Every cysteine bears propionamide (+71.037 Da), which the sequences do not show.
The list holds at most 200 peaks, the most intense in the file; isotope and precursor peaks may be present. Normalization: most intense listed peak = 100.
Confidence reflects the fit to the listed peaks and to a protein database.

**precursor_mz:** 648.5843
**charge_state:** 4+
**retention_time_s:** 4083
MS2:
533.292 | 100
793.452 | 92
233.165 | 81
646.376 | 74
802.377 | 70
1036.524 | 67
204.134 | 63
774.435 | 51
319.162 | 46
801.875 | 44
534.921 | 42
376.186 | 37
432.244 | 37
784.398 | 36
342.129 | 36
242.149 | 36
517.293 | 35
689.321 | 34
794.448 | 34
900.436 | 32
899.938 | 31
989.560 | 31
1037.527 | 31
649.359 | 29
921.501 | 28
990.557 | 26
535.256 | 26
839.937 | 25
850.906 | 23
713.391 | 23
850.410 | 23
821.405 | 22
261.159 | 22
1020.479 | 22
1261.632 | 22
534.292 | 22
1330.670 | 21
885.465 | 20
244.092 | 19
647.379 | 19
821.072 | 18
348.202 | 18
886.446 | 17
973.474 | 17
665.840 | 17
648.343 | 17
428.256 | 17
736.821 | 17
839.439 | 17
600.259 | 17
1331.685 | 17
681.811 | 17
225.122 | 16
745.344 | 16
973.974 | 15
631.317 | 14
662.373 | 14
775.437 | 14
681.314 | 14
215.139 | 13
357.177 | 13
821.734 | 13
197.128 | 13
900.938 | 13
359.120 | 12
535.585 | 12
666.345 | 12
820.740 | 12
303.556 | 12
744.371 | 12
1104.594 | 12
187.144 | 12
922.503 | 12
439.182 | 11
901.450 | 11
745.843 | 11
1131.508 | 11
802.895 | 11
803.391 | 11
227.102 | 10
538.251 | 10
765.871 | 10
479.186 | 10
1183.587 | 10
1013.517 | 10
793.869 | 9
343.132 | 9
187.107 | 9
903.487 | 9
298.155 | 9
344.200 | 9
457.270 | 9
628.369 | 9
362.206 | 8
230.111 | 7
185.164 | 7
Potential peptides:
1) LQDQDWKPLHPEDPVFLTLDGK: confident, 99%
Monoisotopic mass: 2590.3068 Da
Matched intensity: 60%
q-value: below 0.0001
Taxon: Bos taurus
Measured neutral mass: 2590.308 Da
Order taken from the database: L1-Q2, Q4-D5, P8-H10, P11-E12, G21-K22
Identified fragments: y5 533.29 | y7 793.45 | y6 646.38 | b13(2+)+i 802.38 | y2 204.13 | y3 319.16 | b13(2+) 801.88 | b13(3+) 534.92 | y4 432.24 | int. PED 342.13 | b2 242.15 | int. PLHPED 689.32 | b15(2+)+i 900.44 | b15(2+) 899.94 | y9 989.56 | y9+i 990.56 | b13(3+)+i 535.26 | y15(2+)+i 839.94 | b14(2+)+i 850.91 | b14(2+) 850.41 | b10 1261.63 | y5+i 534.29 | y12 1330.67 | int. QD 244.09 | y6+i 647.38 | int. PLH 348.20 | b16(2+) 973.47 | y12(2+) 665.84 | y15(2+) 839.44 | b5 600.26 | y12+i 1331.69 | b2-NH3 225.12 | b16(2+)+i 973.97 | b10(2+) 631.32 | int. LT 215.14 | b3 357.18 | int. PV 197.13 | b15(2+)+2i 900.94 | int. DQD 359.12 | y12(2+)+i 666.35 | b12(2+) 744.37 | y10 1104.59 | int. LT-CO 187.14 | int. PEDP 439.18 | int. PE 227.10 | int. PEDPV 538.25 | int. HPED 479.19 | int. PED+i 343.13 | y2-NH3 187.11 | y16(2+) 903.49 | y6-H2O 628.37 | int. FLT 362.21
Probable second peptide in the scan: IFDFGSLPVSSK/2 at m/z 648.85, with b2 261.16 | b3 376.19 | y5 517.29 | y8 774.44 | y9 921.50 | y10 1036.52

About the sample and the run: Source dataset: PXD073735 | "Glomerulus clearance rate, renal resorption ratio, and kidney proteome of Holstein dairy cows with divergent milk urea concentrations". Organism(s): Bos taurus. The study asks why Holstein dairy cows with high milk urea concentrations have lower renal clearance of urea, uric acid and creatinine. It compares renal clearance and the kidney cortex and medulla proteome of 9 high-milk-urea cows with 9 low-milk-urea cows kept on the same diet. Recorded for this sample: strain: German Holstein; material: kidney cortex and medulla; medium: total mixed ration, 15% crude protein. The proteins were cleaved with trypsin. Instrument = Q Exactive HF.